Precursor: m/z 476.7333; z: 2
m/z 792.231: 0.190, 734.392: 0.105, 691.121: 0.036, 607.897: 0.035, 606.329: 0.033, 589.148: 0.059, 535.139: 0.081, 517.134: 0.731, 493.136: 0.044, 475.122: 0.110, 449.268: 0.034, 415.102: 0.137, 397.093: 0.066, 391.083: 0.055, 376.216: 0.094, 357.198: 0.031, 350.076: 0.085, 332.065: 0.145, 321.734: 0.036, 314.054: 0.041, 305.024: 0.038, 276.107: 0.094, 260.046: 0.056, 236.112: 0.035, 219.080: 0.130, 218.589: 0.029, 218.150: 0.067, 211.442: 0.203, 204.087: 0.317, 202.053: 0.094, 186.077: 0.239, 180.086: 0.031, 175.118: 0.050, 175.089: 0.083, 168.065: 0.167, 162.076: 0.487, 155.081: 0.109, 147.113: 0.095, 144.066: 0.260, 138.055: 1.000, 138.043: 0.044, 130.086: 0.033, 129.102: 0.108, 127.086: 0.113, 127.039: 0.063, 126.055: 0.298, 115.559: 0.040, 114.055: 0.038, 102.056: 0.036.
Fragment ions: 129.102: y1-H2O, 130.086: y1-NH3, 147.113: y1, 155.081: b2-CH4SO, 218.150: y2, 219.080: b2, 376.216: y4, 606.329: y6, 734.392: y7
Best candidate: AM(+15.99)QMVSAAK
How sure: fairly confident
Modified residues: oxidation on M2
Chemical formula: C38H69N11O13S2
Explained intensity: 12%
Bond coverage: 5 of 8
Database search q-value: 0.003
Protein: ATP synthase gamma chain (atpG, P37810)
Residues: 23-31

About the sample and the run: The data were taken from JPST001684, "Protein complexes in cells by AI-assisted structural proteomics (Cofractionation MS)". Material from Bacillus subtilis subsp. subtilis str. 168 was analysed. Experimental condition: strain: 168. Digest: trypsin. Instrument used: Q Exactive.